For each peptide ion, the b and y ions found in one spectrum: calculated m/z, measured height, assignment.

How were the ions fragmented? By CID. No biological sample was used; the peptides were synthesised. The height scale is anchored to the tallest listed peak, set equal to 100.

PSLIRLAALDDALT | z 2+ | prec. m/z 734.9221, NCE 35
233.1496 | 2 "y2"
298.1761 | 1 "b3"
304.1867 | 1 "y3"
376.2449 | 1 "b7 2+"
411.2602 | 2 "b4"
419.2137 | 2 "y4"
468.3055 | 4 "b9 2+"
525.8190 | 12 "b10 2+"
534.2406 | 3 "y5"
567.3613 | 7 "b5"
583.3324 | 31 "b11 2+"
618.8510 | 100 "b12 2+"
647.3246 | 5 "y6"
675.3930 | 70 "b13 2+"
680.4454 | 8 "b6"
686.3958 | 1 "y13 2+"
718.3618 | 7 "y7"
751.4825 | 27 "b7"
789.3989 | 1 "y8"
822.5196 | 21 "b8"
902.4829 | 2 "y9"
935.6036 | 39 "b9"
1050.6306 | 18 "b10"
1058.5841 | 3 "y10"
1165.6576 | 9 "b11"
1171.6681 | 1 "y11"
1236.6947 | 24 "b12"
1284.7522 | 1 "y12"
1349.7787 | 2 "b13"
1371.7842 | 1 "y13"

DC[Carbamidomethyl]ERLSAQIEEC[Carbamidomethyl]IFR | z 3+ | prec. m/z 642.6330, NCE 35
175.1190 | 1 "y1"
218.1394 | 1 "y3 2+"
276.0649 | 4 "b2"
281.1079 | 1 "b4 2+"
298.1547 | 3 "y4 2+"
322.1874 | 38 "y2"
362.6760 | 4 "y5 2+"
381.1660 | 4 "b6 2+"
405.1075 | 2 "b3"
416.6845 | 8 "b7 2+"
427.1973 | 9 "y6 2+"
435.2714 | 15 "y3"
483.7393 | 22 "y7 2+"
547.7686 | 12 "y8 2+"
561.2086 | 6 "b4"
583.2872 | 10 "y9 2+"
595.3021 | 41 "y4"
601.7772 | 40 "b10 2+"
666.2985 | 29 "b11 2+"
674.2927 | 10 "b5"
683.3452 | 4 "y11 2+"
724.3447 | 71 "y5"
746.3138 | 22 "b12 2+"
761.3246 | 20 "b6"
761.3958 | 20 "y12 2+"
802.8558 | 39 "b13 2+"
825.9171 | 26 "y13 2+"
832.3618 | 18 "b7"
853.3873 | 100 "y6"
876.3900 | 30 "b14 2+"
905.9324 | 1 "y14 2+"
960.4203 | 44 "b8"
966.4713 | 35 "y7"
1073.5044 | 14 "b9"
1094.5299 | 3 "y8"
1165.5670 | 1 "y9"
1202.5470 | 4 "b10"
1252.5990 | 1 "y10"
1331.5896 | 1 "b11"
1365.6831 | 1 "y11"
1491.6202 | 1 "b12"

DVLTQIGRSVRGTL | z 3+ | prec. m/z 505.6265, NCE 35
215.1026 | 58 "b2"
223.6397 | 1 "y4 2+"
233.1496 | 1 "y2"
273.1739 | 1 "y5 2+"
290.1711 | 1 "y3"
328.1867 | 15 "b3"
394.7405 | 6 "y7 2+"
423.2512 | 26 "y8 2+"
429.2344 | 12 "b4"
442.2534 | 7 "b8 2+"
446.2722 | 14 "y4"
479.7932 | 12 "y9 2+"
485.7694 | 5 "b9 2+"
535.3036 | 11 "b10 2+"
543.8226 | 23 "y10 2+"
557.2930 | 3 "b5"
594.3464 | 100 "y11 2+"
613.3542 | 12 "b11 2+"
632.3726 | 8 "y6"
641.8649 | 45 "b12 2+"
670.3770 | 6 "b6"
692.3888 | 25 "b13 2+"
700.4226 | 2 "y13 2+"
727.3985 | 2 "b7"
788.4737 | 1 "y7"
845.4952 | 1 "y8"
883.4996 | 1 "b8"
970.5316 | 1 "b9"

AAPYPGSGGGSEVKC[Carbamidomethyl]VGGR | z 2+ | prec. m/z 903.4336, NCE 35
289.1619 | 1 "y3"
388.2303 | 1 "y4"
403.1976 | 1 "b4"
496.2531 | 1 "y9 2+"
500.2504 | 1 "b5"
548.2609 | 5 "y5"
553.2746 | 1 "y11 2+"
557.2719 | 1 "b6"
625.3013 | 1 "y13 2+"
644.3038 | 2 "b7"
653.8121 | 1 "y14 2+"
676.3559 | 4 "y6"
701.3253 | 1 "b8"
702.3384 | 87 "y15 2+"
709.8221 | 1 "b15 2+"
758.3468 | 1 "b9"
759.3563 | 1 "b16 2+"
775.4243 | 4 "y7"
815.3682 | 2 "b10"
816.3777 | 1 "b18 2+"
832.3965 | 100 "y17 2+"
867.9150 | 6 "y18 2+"
991.4990 | 1 "y9"
1031.4429 | 2 "b12"
1048.5204 | 2 "y10"
1105.5419 | 3 "y11"
1130.5112 | 3 "b13"
1162.5634 | 4 "y12"
1249.5953 | 3 "y13"
1258.6062 | 2 "b14"
1306.6168 | 2 "y14"
1403.6696 | 19 "y15"
1418.6368 | 1 "b15"
1517.7053 | 1 "b16"
1566.7329 | 1 "y16"
1574.7268 | 1 "b17"
1631.7483 | 1 "b18"
1663.7856 | 1 "y17"

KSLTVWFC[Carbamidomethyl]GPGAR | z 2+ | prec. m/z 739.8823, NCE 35
216.1343 | 1 "b2"
246.1561 | 1 "y2"
303.1775 | 1 "y3"
309.1448 | 1 "y6 2+"
329.2183 | 2 "b3"
358.2105 | 1 "b6 2+"
382.6790 | 1 "y7 2+"
400.2303 | 5 "y4"
430.2660 | 3 "b4"
457.2518 | 13 "y5"
475.7187 | 1 "y8 2+"
525.2529 | 1 "y9 2+"
529.3344 | 14 "b5"
540.2708 | 1 "b9 2+"
575.7767 | 1 "y10 2+"
617.2824 | 24 "y6"
617.3079 | 24 "b11 2+"
632.3188 | 1 "y11 2+"
675.8348 | 3 "y12 2+"
715.4138 | 11 "b6"
764.3508 | 42 "y7"
862.4822 | 7 "b7"
950.4301 | 100 "y8"
1022.5128 | 5 "b8"
1049.4985 | 26 "y9"
1079.5343 | 3 "b9"
1150.5463 | 19 "y10"
1176.5870 | 1 "b10"
1233.6085 | 1 "b11"
1263.6302 | 11 "y11"
1304.6456 | 3 "b12"
1350.6624 | 18 "y12"

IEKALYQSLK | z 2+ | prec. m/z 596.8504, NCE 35
243.1339 | 7 "b2"
260.1969 | 2 "y2"
278.1787 | 1 "b5 2+"
347.2289 | 6 "y3"
371.2289 | 7 "b3"
376.2211 | 1 "y6 2+"
423.7396 | 1 "b7 2+"
442.2660 | 20 "b4"
467.2556 | 8 "b8 2+"
475.7871 | 100 "y8 2+"
540.3084 | 19 "y9 2+"
555.3501 | 16 "b5"
638.3508 | 36 "y5"
718.4134 | 6 "b6"
751.4349 | 45 "y6"
822.4720 | 81 "y7"
846.4720 | 6 "b7"
933.5040 | 5 "b8"
950.5670 | 34 "y8"
1046.5880 | 8 "b9"
1079.6095 | 2 "y9"

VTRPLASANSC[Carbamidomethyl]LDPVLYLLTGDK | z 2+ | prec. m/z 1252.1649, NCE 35
357.2245 | 1 "b3"
420.2089 | 5 "y4"
454.2773 | 1 "b4"
533.2930 | 5 "y5"
567.3613 | 1 "b5"
579.2902 | 1 "b11 2+"
617.3399 | 1 "y11 2+"
638.3984 | 1 "b6"
646.3770 | 7 "y6"
693.3457 | 1 "b13 2+"
725.4304 | 1 "b7"
741.8721 | 1 "b14 2+"
791.4063 | 2 "b15 2+"
796.4676 | 2 "b8"
797.4133 | 1 "y14 2+"
809.4404 | 9 "y7"
847.9484 | 3 "b16 2+"
910.5105 | 5 "b9"
922.5244 | 8 "y8"
929.4800 | 5 "b17 2+"
933.4693 | 1 "y17 2+"
968.9879 | 2 "y18 2+"
986.0220 | 2 "b18 2+"
997.5425 | 5 "b10"
1021.5928 | 2 "y9"
1025.5299 | 3 "y19 2+"
1042.5641 | 3 "b19 2+"
1074.0563 | 4 "y20 2+"
1093.0879 | 4 "b20 2+"
1118.6456 | 75 "y10"
1121.5986 | 2 "b21 2+"
1157.5731 | 3 "b11"
1179.1121 | 5 "b22 2+"
1202.6306 | 4 "y22 2+"
1233.6725 | 20 "y11"
1270.6572 | 3 "b12"
1346.7566 | 2 "y12"
1385.6842 | 100 "b13"
1482.7369 | 1 "b14"
1506.7872 | 2 "y13"
1581.8053 | 10 "b15"
1593.8192 | 2 "y14"
1694.8894 | 11 "b16"
1707.8622 | 2 "y15"
1778.8993 | 1 "y16"
1857.9528 | 9 "b17"
1865.9314 | 1 "y17"
1936.9685 | 1 "y18"
1971.0369 | 8 "b18"

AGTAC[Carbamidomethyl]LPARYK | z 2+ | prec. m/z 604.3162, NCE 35
230.1135 | 2 "b3"
301.1506 | 2 "b4"
310.1761 | 3 "y2"
317.6872 | 1 "y5 2+"
374.2292 | 1 "y6 2+"
449.7318 | 1 "b9 2+"
454.2446 | 6 "y7 2+"
461.1813 | 3 "b5"
466.2773 | 6 "y3"
489.7631 | 13 "y8 2+"
531.2635 | 8 "b10 2+"
537.3143 | 4 "y4"
540.2869 | 14 "y9 2+"
568.7977 | 5 "y10 2+"
574.2654 | 5 "b6"
634.3671 | 100 "y5"
671.3181 | 1 "b7"
742.3552 | 1 "b8"
747.4512 | 26 "y6"
898.4564 | 7 "b9"
907.4818 | 26 "y7"
978.5189 | 4 "y8"
1061.5197 | 6 "b10"
1079.5667 | 4 "y9"
1136.5881 | 1 "y10"

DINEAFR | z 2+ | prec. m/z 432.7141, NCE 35
175.1190 | 4 "y1"
229.1183 | 27 "b2"
261.6372 | 1 "y4 2+"
318.6586 | 8 "y5 2+"
322.1874 | 8 "y2"
343.1612 | 5 "b3"
375.2007 | 2 "y6 2+"
393.2245 | 15 "y3"
472.2038 | 8 "b4"
522.2671 | 12 "y4"
543.2409 | 4 "b5"
636.3100 | 100 "y5"
690.3093 | 3 "b6"
749.3940 | 1 "y6"

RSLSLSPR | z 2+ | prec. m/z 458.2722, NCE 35
175.1190 | 20 "y1"
244.1404 | 2 "b2"
272.1717 | 15 "y2"
279.1739 | 1 "b5 2+"
280.1635 | 3 "y5 2+"
322.6899 | 1 "b6 2+"
336.7056 | 1 "y6 2+"
357.2245 | 5 "b3"
359.2037 | 7 "y3"
371.2163 | 1 "b7 2+"
444.2565 | 19 "b4"
472.2878 | 8 "y4"
557.3406 | 22 "b5"
559.3198 | 18 "y5"
644.3726 | 100 "b6"
672.4039 | 27 "y6"
741.4254 | 22 "b7"
759.4359 | 76 "y7"

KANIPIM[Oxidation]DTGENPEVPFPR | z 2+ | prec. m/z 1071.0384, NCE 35
314.1823 | 1 "b3"
419.2401 | 2 "y3"
427.2664 | 25 "b4"
516.2929 | 73 "y4"
524.3191 | 2 "b5"
529.2710 | 1 "b10 2+"
571.2855 | 3 "y10 2+"
593.7922 | 1 "b11 2+"
615.3613 | 48 "y5"
637.4032 | 8 "b6"
679.3228 | 1 "y12 2+"
699.3401 | 2 "b13 2+"
744.4039 | 4 "y6"
784.4386 | 4 "b7"
809.3825 | 2 "y14 2+"
813.3956 | 4 "b15 2+"
841.4567 | 64 "y7"
857.9089 | 26 "y15 2+"
861.9220 | 1 "b16 2+"
899.4655 | 38 "b8"
914.4509 | 4 "y16 2+"
935.4562 | 1 "b17 2+"
955.4996 | 40 "y8"
971.4724 | 4 "y17 2+"
1000.5132 | 6 "b9"
1006.9910 | 6 "y18 2+"
1084.5422 | 3 "y9"
1141.5636 | 17 "y10"
1186.5773 | 20 "b11"
1242.6113 | 67 "y11"
1300.6201 | 21 "b12"
1357.6383 | 17 "y12"
1397.6730 | 2 "b13"
1504.6737 | 9 "y13"
1526.7156 | 21 "b14"
1617.7577 | 4 "y14"
1625.7839 | 29 "b15"
1714.8105 | 100 "y15"
1722.8367 | 1 "b16"
1827.8945 | 3 "y16"
1869.9052 | 2 "b17"
1941.9375 | 1 "y17"
1966.9579 | 1 "b18"

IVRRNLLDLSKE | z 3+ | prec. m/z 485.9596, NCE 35
148.0604 | 5 "y1"
182.0974 | 1 "y3 2+"
185.1341 | 1 "b3 2+"
213.1598 | 1 "b2"
263.1846 | 1 "b4 2+"
276.1554 | 2 "y2"
296.1529 | 1 "y5 2+"
320.2061 | 1 "b5 2+"
352.6949 | 1 "y6 2+"
363.1874 | 2 "y3"
369.2609 | 1 "b3"
376.7481 | 1 "b6 2+"
433.2902 | 2 "b7 2+"
466.2584 | 1 "y8 2+"
476.2715 | 7 "y4"
490.8036 | 16 "b8 2+"
544.3090 | 1 "y9 2+"
547.3456 | 7 "b9 2+"
590.8617 | 37 "b10 2+"
591.2985 | 25 "y5"
622.3595 | 1 "y10 2+"
639.4049 | 1 "b5"
654.9092 | 100 "b11 2+"
671.8937 | 1 "y11 2+"
704.3825 | 1 "y6"
752.4890 | 1 "b6"
817.4666 | 1 "y7"
865.5731 | 1 "b7"
931.5095 | 1 "y8"
980.6000 | 1 "b8"
1093.6841 | 1 "b9"

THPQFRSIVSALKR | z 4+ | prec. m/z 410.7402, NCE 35
120.0606 | 1 "b2 2+"
152.1106 | 1 "y2 2+"
163.1165 | 1 "y4 3+"
175.1190 | 1 "y1"
208.6526 | 1 "y3 2+"
225.1500 | 1 "y6 3+"
239.1139 | 11 "b2"
244.1712 | 1 "y4 2+"
256.4698 | 1 "b6 3+"
262.8447 | 1 "y7 3+"
285.4804 | 1 "b7 3+"
287.6872 | 1 "y5 2+"
291.8554 | 1 "y8 3+"
303.2139 | 1 "y2"
323.1751 | 1 "b8 3+"
336.1666 | 1 "b3"
337.2214 | 1 "y6 2+"
343.8891 | 1 "y9 3+"
356.1979 | 1 "b9 3+"
384.2010 | 1 "b6 2+"
416.2980 | 1 "y3"
427.7170 | 1 "b7 2+"
435.5981 | 1 "y11 3+"
437.2794 | 1 "y8 2+"
446.5823 | 1 "b12 3+"
467.9490 | 100 "y12 3+"
484.2591 | 1 "b8 2+"
487.3351 | 1 "y4"
489.2806 | 1 "b13 3+"
515.3300 | 1 "y9 2+"
533.7933 | 1 "b9 2+"
574.3671 | 2 "y5"
577.3093 | 1 "b10 2+"
588.8642 | 2 "y10 2+"
611.2936 | 1 "b5"
612.8278 | 1 "b11 2+"
652.8935 | 1 "y11 2+"
669.3699 | 1 "b12 2+"
673.4355 | 1 "y6"
701.4199 | 1 "y12 2+"
733.4174 | 1 "b13 2+"
769.9493 | 1 "y13 2+"
873.5516 | 1 "y8"

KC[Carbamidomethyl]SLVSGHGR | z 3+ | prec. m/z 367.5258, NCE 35
145.0701 | 1 "b2 2+"
175.1190 | 19 "y1"
185.1033 | 20 "y3 2+"
213.6140 | 14 "y4 2+"
232.1404 | 20 "y2"
245.1281 | 2 "b4 2+"
257.1300 | 64 "y5 2+"
289.1329 | 36 "b2"
294.6623 | 7 "b5 2+"
306.6642 | 17 "y6 2+"
338.1783 | 21 "b6 2+"
363.2063 | 4 "y7 2+"
369.1993 | 1 "y3"
376.1649 | 7 "b3"
406.7223 | 27 "y8 2+"
426.2208 | 52 "y4"
435.2185 | 24 "b8 2+"
486.7376 | 100 "y9 2+"
489.2490 | 50 "b4"
513.2528 | 99 "y5"
588.3174 | 19 "b5"
612.3212 | 10 "y6"
675.3494 | 4 "b6"
725.4053 | 4 "y7"
732.3709 | 3 "b7"
812.4373 | 1 "y8"